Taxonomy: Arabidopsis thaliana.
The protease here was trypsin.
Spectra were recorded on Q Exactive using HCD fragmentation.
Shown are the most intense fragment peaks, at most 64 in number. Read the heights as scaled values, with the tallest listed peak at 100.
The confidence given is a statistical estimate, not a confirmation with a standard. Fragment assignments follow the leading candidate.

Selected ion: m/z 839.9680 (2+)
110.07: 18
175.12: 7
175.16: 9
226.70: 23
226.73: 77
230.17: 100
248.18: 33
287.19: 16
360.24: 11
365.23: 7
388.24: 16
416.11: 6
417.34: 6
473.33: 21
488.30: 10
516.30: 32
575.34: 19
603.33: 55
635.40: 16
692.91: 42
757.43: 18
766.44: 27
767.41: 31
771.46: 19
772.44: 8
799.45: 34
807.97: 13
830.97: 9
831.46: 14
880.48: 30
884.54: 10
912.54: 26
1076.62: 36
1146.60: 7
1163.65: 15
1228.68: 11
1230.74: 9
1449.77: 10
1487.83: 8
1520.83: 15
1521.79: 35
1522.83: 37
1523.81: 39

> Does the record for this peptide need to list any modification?
Yes. The peptide carries the following: a TMT 6/10/11-plex tag on the N-terminus and a TMT 6/10/11-plex tag on K8.

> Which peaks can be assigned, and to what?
{"767.41": "y4", "880.48": "y5 +I", "1076.62": "y7 +PV", "1163.65": "y8 +S", "287.19": "b1 +[+229.1629]-G", "388.24": "b2 +T", "516.30": "b3 +Q", "603.33": "b4 +S", "799.45": "b6 +PV", "912.54": "b7 +I", "635.40": "b8(2+) +K[+229.1629]", "692.91": "b9(2+) +D", "757.43": "b10(2+) +E", "360.24": "a2", "488.30": "a3", "575.34": "a4", "771.46": "a6", "884.54": "a7", "830.97": "precursor-18(2+)", "831.46": "precursor-17(2+)", "230.17": "tag ion"}

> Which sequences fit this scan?
[+229.1629]-GTQSPVIK[+229.1629]DEF 0.99